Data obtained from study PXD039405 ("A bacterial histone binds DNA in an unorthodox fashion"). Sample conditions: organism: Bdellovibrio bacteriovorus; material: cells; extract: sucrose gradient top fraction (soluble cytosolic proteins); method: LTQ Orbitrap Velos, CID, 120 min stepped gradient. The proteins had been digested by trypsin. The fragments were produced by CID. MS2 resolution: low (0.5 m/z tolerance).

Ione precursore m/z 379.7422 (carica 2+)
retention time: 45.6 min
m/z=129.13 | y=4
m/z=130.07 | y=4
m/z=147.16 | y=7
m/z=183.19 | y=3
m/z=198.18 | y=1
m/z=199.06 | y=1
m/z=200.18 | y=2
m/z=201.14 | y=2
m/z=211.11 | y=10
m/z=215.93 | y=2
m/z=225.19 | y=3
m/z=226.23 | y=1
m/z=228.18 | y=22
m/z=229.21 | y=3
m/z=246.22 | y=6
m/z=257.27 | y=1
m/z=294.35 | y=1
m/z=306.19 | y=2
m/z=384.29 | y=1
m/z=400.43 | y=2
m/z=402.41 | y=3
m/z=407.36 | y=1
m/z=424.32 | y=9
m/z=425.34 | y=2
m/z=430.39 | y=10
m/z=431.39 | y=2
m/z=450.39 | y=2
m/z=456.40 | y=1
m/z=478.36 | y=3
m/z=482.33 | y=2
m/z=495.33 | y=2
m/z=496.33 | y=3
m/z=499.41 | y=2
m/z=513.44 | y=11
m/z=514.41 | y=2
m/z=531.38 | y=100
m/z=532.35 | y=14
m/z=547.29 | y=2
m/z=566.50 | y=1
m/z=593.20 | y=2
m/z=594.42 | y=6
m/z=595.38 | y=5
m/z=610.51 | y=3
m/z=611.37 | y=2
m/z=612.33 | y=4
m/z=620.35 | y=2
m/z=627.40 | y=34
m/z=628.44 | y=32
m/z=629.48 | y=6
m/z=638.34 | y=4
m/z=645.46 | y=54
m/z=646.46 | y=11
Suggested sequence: INTAIVK (0.99)
Error: +0.1 ppm
Explained intensity: 65%
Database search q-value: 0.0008
Protein's organism: Bdellovibrio bacteriovorus
Order taken from the database: A4-I5
Assignments: 147.16: y1 +K, 246.22: y2 +V, 430.39: y4 +AI, 531.38: y5 +T, 645.46: y6 +N, 228.18: b2 +IN, 612.33: b6, 129.13: y1-H2O, 130.07: y1-NH3, 211.11: b2-NH3, 496.33: b5-NH3, 594.42: b6-H2O, 513.44: b5 or y5-H2O, 431.39: y4 isotope, 532.35: y5 isotope, 646.46: y6 isotope